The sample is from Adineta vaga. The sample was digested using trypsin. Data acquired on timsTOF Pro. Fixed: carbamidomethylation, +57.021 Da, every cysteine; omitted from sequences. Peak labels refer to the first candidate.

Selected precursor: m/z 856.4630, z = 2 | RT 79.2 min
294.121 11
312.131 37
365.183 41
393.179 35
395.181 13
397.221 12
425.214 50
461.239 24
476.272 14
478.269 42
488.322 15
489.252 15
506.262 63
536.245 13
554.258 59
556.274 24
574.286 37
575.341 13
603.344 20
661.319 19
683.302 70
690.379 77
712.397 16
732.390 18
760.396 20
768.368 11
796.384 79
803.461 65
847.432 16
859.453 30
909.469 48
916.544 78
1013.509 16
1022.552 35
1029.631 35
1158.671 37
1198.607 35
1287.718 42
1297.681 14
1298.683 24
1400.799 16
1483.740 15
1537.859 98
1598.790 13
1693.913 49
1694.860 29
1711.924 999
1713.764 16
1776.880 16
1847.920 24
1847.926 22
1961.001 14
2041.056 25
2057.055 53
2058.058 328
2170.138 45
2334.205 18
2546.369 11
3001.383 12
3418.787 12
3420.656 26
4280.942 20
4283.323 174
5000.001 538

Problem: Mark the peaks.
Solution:
ion	m/z
precursor	1711.92
y13	1537.86
b7	796.38
y8	916.54
y6	690.38
b6	683.30
y7	803.46
b5	554.26
b4	425.21
b8	909.47
y11	1287.72
b3	312.13
y10	1158.67
b9	1022.55
y9	1029.63
y5	603.34
y12	1400.80
y4	488.32
b5-18	536.25
a4	397.22
b3-18	294.12

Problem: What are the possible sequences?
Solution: SSHLEEILISDLISR
Estimated confidence: almost certain